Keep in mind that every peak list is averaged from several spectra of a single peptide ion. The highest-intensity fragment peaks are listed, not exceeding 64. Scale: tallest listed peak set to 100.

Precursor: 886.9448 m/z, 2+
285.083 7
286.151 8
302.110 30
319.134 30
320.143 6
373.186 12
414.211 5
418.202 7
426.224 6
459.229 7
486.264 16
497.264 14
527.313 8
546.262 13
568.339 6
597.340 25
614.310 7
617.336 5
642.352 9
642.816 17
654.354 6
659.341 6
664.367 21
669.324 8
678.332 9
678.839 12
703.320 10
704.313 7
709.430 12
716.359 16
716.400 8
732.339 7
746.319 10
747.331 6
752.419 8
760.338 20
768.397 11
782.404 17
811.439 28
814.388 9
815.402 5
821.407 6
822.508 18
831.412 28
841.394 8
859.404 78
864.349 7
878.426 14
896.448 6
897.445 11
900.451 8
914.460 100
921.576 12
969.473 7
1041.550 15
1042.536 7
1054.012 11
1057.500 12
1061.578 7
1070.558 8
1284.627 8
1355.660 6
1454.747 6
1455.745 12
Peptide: VC[Carbamidomethyl]LLGC[Carbamidomethyl]GVPTGLGAVWN [secure, 99%]
Mods: carbamidomethylation on C2 and carbamidomethylation on C6
Monoisotopic mass: 1771.8749 Da
Cleavages seen: 11 of 16
Labelled peaks:
285.083 7 n/a
286.151 8 VW internal
302.110 30 y(2)-NH3+
319.134 30 y(2)+
320.143 6 y(2)+ isotope
373.186 12 b(3)+
414.211 5 GAVW internal
418.202 7 y(3)+
426.224 6 PTGLG internal
459.229 7 n/a
486.264 16 b(4)+
497.264 14 PTGLGA internal
527.313 8 n/a
546.262 13 y(5)+
568.339 6 n/a
597.340 25 n/a
614.310 7 n/a
617.336 5 n/a
642.352 9 n/a
642.816 17 n/a
654.354 6 n/a
659.341 6 y(6)+
664.367 21 n/a
669.324 8 n/a
678.332 9 n/a
678.839 12 n/a
703.320 10 b(6)+
704.313 7 b(6)+ isotope
709.430 12 n/a
716.359 16 y(7)+
716.400 8 n/a
732.339 7 a(7)+
746.319 10 n/a
747.331 6 n/a
752.419 8 n/a
760.338 20 b(7)+
768.397 11 n/a
782.404 17 n/a
811.439 28 n/a
814.388 9 n/a
815.402 5 n/a
821.407 6 n/a
822.508 18 n/a
831.412 28 a(8)+
841.394 8 b(8)-H2O+
859.404 78 b(8)+
864.349 7 n/a
878.426 14 precursor-NH3++
896.448 6 y(9)-H2O+
897.445 11 y(9)-NH3+
900.451 8 n/a
914.460 100 y(9)+
921.576 12 n/a
969.473 7 n/a
1041.550 15 n/a
1042.536 7 n/a
1054.012 11 n/a
1057.500 12 b(10)+
1061.578 7 n/a
1070.558 8 y(11)+
1284.627 8 b(13)+
1355.660 6 b(14)+
1454.747 6 b(15)+
1455.745 12 n/a

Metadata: Sample organism: Zea mays. For these spectra the fragmentation method was CID.